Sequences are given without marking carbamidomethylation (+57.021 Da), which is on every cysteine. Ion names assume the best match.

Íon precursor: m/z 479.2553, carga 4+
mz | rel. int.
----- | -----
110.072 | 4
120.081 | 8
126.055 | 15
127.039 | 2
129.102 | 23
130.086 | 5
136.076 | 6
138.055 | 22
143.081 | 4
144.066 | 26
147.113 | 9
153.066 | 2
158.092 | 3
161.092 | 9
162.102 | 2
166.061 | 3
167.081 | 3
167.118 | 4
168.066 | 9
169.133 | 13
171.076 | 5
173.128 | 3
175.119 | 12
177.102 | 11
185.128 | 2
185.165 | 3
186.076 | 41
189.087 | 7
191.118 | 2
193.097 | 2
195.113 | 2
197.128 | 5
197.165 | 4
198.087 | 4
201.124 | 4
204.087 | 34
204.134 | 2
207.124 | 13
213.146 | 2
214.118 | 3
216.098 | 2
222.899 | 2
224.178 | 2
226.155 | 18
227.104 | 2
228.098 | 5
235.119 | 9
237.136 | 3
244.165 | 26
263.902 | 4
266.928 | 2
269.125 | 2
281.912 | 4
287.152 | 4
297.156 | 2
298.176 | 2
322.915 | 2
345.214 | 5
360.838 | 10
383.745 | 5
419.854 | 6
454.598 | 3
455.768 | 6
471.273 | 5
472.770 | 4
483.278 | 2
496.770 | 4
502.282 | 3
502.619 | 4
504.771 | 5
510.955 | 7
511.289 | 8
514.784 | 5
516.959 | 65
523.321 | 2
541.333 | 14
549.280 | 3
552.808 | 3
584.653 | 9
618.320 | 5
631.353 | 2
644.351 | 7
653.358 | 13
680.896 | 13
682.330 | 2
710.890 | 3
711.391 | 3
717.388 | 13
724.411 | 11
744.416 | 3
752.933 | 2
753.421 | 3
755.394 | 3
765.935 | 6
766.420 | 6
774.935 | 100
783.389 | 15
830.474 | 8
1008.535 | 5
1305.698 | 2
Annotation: {"immonium H": 110.072, "immonium F": 120.081, "y1-H2O": 129.102, "y1-NH3": 130.086, "ox HexNAc fragment": 138.055, "ox HexNAc fragment": 144.066, "y1": 147.113, "a2": 161.092, "ox HexNAc-2H2O": 168.066, "int PV-CO": 169.133, "b2-H2O": 171.076, "int VT-CO": 173.128, "ox HexNAc-H2O": 186.076, "b2": 189.087, "int PV": 197.128, "int VT": 201.124, "ox HexNAc": 204.087, "int PH-CO": 207.124, "y2-H2O": 226.155, "b3-H2O": 228.098, "int PH": 235.119, "y2": 244.165, "int PVT": 298.176, "y3": 345.214, "y7(2+)": 383.745, "y13(3+)": 483.278, "b9(2+)": 504.771, "Y0(3+)": 516.959, "y5-H2O": 523.321, "y5": 541.333, "b5": 549.280, "Y1(3+)": 584.653, "b12-H2O(2+)": 644.351, "b12(2+)": 653.358, "y12(2+)": 680.896, "y13(2+)": 724.411, "a7": 755.394, "Y0(2+)": 774.935, "b7": 783.389, "b9": 1008.535, "b12": 1305.698}
Suggested sequence: TSGFRPHPKPVTPK and O-linked sugar of composition HexNAc1Hex1 (+365.132 Da), position not fixed by the fragments (prob. 90%)
Precursor neutral mass: 1912.992 Da

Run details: Source organism: Mytilus galloprovincialis. Conditions of this sample: material: digestive gland. Protein digestion was performed with trypsin. Measured on LTQ Orbitrap Velos.